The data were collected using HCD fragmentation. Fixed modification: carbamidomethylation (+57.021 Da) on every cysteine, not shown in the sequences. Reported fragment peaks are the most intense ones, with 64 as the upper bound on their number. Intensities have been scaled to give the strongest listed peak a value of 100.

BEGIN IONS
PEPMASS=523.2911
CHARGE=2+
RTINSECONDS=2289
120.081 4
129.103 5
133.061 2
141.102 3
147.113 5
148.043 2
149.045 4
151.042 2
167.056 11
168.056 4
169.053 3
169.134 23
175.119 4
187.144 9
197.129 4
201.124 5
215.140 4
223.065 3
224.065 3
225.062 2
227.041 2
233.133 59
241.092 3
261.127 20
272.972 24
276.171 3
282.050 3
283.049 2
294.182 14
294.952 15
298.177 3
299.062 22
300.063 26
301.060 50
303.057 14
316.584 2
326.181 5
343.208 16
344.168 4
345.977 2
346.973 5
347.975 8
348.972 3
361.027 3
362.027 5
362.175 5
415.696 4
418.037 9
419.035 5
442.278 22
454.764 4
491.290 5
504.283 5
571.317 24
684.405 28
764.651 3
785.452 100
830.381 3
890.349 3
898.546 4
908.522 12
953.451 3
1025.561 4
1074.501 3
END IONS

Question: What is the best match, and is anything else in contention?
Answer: M[Oxidation]ITLEVPAR
Reliability: firm
Not ruled out: none found

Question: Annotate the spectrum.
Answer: 175.119 y1, 343.208 y3, 442.278 y4, 571.317 y5, 684.405 y6, 785.452 y7, 261.127 b2, 362.175 b3, 326.181 y3-NH3, 197.129 b2-CH4SO, 298.177 b3-CH4SO, 344.168 b3-H2O, 233.133 a2, 491.290 precursor-CH4SO^2, 187.144 internal-IT-CO, 215.140 internal-IT